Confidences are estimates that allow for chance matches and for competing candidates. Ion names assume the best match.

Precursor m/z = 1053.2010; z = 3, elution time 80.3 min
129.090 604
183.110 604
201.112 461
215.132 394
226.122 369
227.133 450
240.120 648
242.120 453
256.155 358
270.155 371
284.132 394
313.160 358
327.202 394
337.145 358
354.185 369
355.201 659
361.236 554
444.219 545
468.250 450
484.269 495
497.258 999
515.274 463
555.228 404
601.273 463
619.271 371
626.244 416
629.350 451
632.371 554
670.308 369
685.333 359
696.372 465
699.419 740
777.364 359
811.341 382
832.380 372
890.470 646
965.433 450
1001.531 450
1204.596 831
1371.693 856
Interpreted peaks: {"632.371": "y6", "1371.693": "y12", "515.274": "b5", "1204.596": "b12"}
Candidate peptides:
1. GISEKLAADGFDIAVADLPQQEEQAAETIK, 60%
Precursor neutral mass: 3156.581 Da

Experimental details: The analysed material came from Corynebacterium glutamicum ATCC 13032. Sample conditions: strain: ATCC 13032; genotype: wild type; material: cells; medium: glucose minimal medium; time: late exponential phase; treatment: regular iron; dose: 36 µM iron. The digestion used trypsin. Spectrometer: TripleTOF 6600.